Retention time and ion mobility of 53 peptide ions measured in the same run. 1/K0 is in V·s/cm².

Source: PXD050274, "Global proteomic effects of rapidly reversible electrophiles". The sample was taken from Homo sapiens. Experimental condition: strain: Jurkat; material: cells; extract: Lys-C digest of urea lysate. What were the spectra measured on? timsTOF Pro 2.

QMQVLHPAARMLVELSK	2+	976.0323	33.7	1.189
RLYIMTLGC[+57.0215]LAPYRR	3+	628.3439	36.1	0.912
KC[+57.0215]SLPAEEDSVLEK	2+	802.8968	24.7	1.028
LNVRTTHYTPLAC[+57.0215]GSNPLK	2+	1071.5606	26.6	1.242
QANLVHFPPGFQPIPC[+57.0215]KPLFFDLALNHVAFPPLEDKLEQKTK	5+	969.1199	46.7	1.110
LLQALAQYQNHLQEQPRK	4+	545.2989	29.0	0.808
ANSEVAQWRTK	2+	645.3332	19.4	0.942
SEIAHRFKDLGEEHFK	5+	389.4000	23.8	0.705
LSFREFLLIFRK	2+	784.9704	44.8	1.068
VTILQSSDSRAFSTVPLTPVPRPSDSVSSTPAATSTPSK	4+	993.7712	35.1	1.146
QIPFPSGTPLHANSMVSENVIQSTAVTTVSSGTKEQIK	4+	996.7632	38.2	1.111
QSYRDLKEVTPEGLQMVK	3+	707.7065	29.8	0.928
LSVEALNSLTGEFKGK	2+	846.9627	37.3	1.110
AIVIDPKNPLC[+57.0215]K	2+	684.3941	29.5	0.988
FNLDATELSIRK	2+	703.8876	32.1	1.007
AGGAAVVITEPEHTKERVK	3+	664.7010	19.3	0.903
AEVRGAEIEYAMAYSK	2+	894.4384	29.5	1.075
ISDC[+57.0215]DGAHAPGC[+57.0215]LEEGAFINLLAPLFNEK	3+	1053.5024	53.5	1.037
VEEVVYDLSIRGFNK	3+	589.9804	36.0	0.887
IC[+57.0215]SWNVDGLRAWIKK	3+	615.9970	36.6	0.846
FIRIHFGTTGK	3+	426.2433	26.8	0.763
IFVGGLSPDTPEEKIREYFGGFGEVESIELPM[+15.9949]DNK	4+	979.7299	47.0	0.912
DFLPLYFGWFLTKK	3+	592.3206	53.9	0.883
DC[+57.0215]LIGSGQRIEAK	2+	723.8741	23.4	1.017
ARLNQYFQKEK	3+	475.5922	20.1	0.767
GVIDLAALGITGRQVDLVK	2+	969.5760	42.6	1.256
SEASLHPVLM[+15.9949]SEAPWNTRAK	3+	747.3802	28.4	0.959
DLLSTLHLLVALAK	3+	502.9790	56.7	0.776
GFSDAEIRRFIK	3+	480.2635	31.2	0.722
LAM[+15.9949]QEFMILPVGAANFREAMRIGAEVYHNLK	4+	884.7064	50.3	0.997
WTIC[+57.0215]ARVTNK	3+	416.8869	25.0	0.716
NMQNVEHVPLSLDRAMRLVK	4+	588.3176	34.1	0.822
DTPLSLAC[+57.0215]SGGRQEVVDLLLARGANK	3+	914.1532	41.6	1.107
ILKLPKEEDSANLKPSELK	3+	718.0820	26.4	0.984
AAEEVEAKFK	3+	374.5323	19.8	0.718
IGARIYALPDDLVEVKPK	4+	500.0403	34.4	0.836
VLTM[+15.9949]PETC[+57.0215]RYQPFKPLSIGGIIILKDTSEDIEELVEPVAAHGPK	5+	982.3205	51.1	1.159
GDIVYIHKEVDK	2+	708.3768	21.1	0.970
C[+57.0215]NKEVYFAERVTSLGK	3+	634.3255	29.1	0.907
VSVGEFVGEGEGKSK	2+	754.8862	26.7	1.065
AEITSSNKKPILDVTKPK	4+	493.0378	20.8	0.784
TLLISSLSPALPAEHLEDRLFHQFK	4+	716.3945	44.2	0.942
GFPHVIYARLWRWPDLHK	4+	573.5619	37.2	0.839
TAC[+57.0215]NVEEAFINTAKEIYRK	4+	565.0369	39.4	0.782
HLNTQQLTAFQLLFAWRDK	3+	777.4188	45.2	1.005
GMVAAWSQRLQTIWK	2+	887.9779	41.1	1.146
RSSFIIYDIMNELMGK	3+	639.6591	54.5	0.878
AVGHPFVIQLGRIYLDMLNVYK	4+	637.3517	49.9	0.865
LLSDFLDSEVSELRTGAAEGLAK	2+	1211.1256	46.1	1.268
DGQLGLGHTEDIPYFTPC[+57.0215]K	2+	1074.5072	36.6	1.212
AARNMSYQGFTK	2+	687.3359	21.2	0.954
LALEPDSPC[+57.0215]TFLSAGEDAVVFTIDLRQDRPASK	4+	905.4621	49.4	1.058
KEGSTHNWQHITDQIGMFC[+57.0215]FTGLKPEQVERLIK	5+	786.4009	40.6	0.988